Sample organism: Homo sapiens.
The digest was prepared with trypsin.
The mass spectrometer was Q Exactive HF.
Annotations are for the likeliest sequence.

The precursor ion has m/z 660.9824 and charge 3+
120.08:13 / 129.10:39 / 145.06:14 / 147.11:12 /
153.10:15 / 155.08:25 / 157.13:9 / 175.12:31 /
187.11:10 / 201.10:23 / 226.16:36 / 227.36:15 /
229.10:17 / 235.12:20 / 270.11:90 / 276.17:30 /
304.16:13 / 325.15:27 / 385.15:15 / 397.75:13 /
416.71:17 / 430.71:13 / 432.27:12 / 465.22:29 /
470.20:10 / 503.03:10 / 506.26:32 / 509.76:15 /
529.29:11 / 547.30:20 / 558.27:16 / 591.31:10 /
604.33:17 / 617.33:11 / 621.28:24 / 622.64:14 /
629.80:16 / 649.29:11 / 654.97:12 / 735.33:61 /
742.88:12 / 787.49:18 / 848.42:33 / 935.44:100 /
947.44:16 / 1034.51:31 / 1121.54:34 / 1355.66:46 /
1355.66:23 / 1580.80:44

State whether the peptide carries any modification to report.
None.

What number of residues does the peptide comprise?
Length: 18 residues.

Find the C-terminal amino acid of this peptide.
Arginine, written R.

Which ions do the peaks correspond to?
145.06 a2
155.08 int(GP)
175.12 y1
201.10 int(PM-CO)
226.16 int(PK)
229.10 int(PM)
235.12 int(PH)
270.11 b3
276.17 y2
430.71 b8^2
465.22 b9-H2O^2
506.26 y4
547.30 int(PKPHS)
558.27 b11-H2O^2
621.28 y5
622.64 y17^3
629.80 y11^2
735.33 y6
848.42 y7
935.44 y8
947.44 b9
1034.51 y9
1121.54 y10
1355.66 y12
1580.80 y14

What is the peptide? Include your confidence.
DGPMPKPHSVSLNDTETR
Estimated probability: 90%
Also possible: n/a